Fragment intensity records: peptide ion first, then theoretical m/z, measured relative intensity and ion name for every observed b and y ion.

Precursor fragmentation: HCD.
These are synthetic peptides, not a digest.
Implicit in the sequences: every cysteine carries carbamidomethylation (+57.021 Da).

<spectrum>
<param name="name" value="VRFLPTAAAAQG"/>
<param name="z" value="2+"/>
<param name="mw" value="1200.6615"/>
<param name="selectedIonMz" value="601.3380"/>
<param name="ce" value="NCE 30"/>
<peak_mz>204.098 256.177 275.135 346.172 393.237 403.245 428.756 464.274 499.793 516.329 563.822 589.294 686.347 714.430 785.467 856.504 927.541 998.578</peak_mz>
<ab>39 2 13 3 31 1 100 48 7 18 1 3 3 7 31 45 52 55</ab>
<label>"y2" "b2" "y3" "y4" "b7++" "b3" "b8++" "b9++" "b10++" "b4" "b11++" "y7" "y8" "b6" "b7" "b8" "b9" "b10"</label>
</spectrum>

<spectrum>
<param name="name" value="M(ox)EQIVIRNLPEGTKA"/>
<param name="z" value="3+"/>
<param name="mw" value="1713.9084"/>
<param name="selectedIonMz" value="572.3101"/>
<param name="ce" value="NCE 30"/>
<peak_mz>218.150 277.085 301.661 319.198 376.219 405.144 443.744 493.275 500.766 505.262 518.228 549.817 557.308 599.351 602.314 617.296 655.893 715.398 719.922 730.380 784.444 829.441 1000.524 1113.609 1197.695</peak_mz>
<ab>31 36 22 5 22 36 5 20 27 9 14 47 16 84 83 9 92 5 100 3 36 5 6 11 3</ab>
<label>"y2" "b2" "y6++" "y3" "y4" "b3" "b7++" "y9++" "b8++" "y5" "b4" "y10++" "b9++" "y11++" "y6" "b5" "y12++" "y7" "y13++" "b6" "y14++" "y8" "b8" "b9" "y11"</label>
</spectrum>

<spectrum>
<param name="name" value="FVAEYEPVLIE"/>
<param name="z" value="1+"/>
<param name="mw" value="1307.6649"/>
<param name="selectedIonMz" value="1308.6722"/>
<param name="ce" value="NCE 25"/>
<peak_mz>247.144 261.145 318.181 374.229 447.224 570.350 610.287 699.392 739.330 836.383 862.456 935.451 1048.535 1062.535 1161.604</peak_mz>
<ab>3 1 3 6 11 100 11 8 28 5 2 15 21 3 12</ab>
<label>"b2" "y2" "b3" "y3" "b4" "y5" "b5" "y6" "b6" "b7" "y7" "b8" "b9" "y9" "y10"</label>
</spectrum>

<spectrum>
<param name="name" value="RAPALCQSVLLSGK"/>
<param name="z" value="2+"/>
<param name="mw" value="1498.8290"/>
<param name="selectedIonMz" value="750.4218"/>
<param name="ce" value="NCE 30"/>
<peak_mz>147.113 204.134 291.166 396.235 404.250 442.724 492.258 509.319 517.334 548.800 605.342 669.350 797.409 884.441 983.509 1096.593 1209.677 1296.709 1353.731</peak_mz>
<ab>56 52 100 4 40 18 17 6 28 27 6 5 14 17 56 65 49 21 8</ab>
<label>"y1" "y2" "y3" "b4" "y4" "b8++" "b9++" "b5" "y5" "b10++" "b11++" "b6" "b7" "b8" "b9" "b10" "b11" "b12" "b13"</label>
</spectrum>

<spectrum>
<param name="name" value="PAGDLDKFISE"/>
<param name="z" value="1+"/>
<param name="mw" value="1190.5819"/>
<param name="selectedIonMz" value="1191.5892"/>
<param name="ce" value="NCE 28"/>
<peak_mz>169.097 226.119 235.092 341.146 454.230 495.245 569.257 623.340 697.352 738.367 844.420 851.451 957.504 966.478 1023.499 1044.536 1094.536</peak_mz>
<ab>2 3 2 16 14 1 40 23 58 9 74 8 100 1 6 26 3</ab>
<label>"b2" "b3" "y2" "b4" "b5" "y4" "b6" "y5" "b7" "y6" "b8" "y7" "b9" "y8" "y9" "b10" "y10"</label>
</spectrum>

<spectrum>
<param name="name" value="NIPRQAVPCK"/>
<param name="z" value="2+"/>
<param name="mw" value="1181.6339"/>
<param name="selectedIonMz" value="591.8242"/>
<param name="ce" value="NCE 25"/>
<peak_mz>228.134 404.196 478.261 779.452 955.514</peak_mz>
<ab>12 100 38 100 31</ab>
<label>"b2" "y3" "y8++" "b7" "y8"</label>
</spectrum>

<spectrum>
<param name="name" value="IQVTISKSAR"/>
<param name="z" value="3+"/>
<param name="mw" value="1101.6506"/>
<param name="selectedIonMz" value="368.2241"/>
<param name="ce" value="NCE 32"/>
<peak_mz>175.119 231.145 242.150 246.156 274.661 331.203 333.188 341.218 381.727 431.261 461.283 548.315 661.399 762.447 861.515</peak_mz>
<ab>19 2 12 4 10 12 28 2 20 7 23 100 33 47 3</ab>
<label>"y1" "y4++" "b2" "y2" "y5++" "y6++" "y3" "b3" "y7++" "y8++" "y4" "y5" "y6" "y7" "y8"</label>
</spectrum>

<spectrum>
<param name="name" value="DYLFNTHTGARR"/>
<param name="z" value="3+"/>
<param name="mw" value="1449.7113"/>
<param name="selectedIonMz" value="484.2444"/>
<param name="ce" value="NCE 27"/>
<peak_mz>175.119 279.098 349.196 392.182 399.720 456.742 530.276 586.818 668.349</peak_mz>
<ab>2 21 1 3 4 21 87 100 2</ab>
<label>"y1" "b2" "y6++" "b3" "y7++" "y8++" "y9++" "y10++" "y11++"</label>
</spectrum>

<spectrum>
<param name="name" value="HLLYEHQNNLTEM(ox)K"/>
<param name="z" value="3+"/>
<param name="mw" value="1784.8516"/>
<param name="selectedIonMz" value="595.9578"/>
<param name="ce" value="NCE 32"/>
<peak_mz>147.113 251.150 294.148 364.234 397.203 423.191 461.233 497.237 518.254 524.238 527.298 565.767 575.275 630.288 631.817 637.323 656.340 682.341 711.820 746.863 751.365 768.362 793.399 820.380 824.904 865.408 921.458 993.467 1035.501 1130.526 1149.544 1262.628</peak_mz>
<ab>19 100 37 14 24 7 27 2 12 20 8 12 70 3 20 8 36 9 9 11 9 33 32 1 16 15 3 9 2 3 2 1</ab>
<label>"y1" "b2" "y2" "b3" "b6++" "y3" "b7++" "y8++" "b8++" "y4" "b4" "y9++" "b9++" "y10++" "b10++" "y5" "b5" "b11++" "y11++" "b12++" "y6" "y12++" "b6" "b13++" "y13++" "y7" "b7" "y8" "b8" "y9" "b9" "b10"</label>
</spectrum>

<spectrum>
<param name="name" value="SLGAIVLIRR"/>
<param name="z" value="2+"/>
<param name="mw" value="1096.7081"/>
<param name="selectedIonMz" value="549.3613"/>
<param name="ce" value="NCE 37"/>
<peak_mz>175.119 201.123 258.145 328.732 329.182 331.220 385.274 420.793 442.266 444.304 449.303 505.845 541.334 557.388 654.419 656.457 767.503 769.541 840.578 897.599 923.604</peak_mz>
<ab>100 49 85 12 60 7 18 12 13 13 48 20 12 28 3 41 1 20 5 38 23</ab>
<label>"y1" "b2" "b3" "y5++" "b4" "y2" "y6++" "y7++" "b5" "y3" "y8++" "y9++" "b6" "y4" "b7" "y5" "b8" "y6" "y7" "y8" "b9"</label>
</spectrum>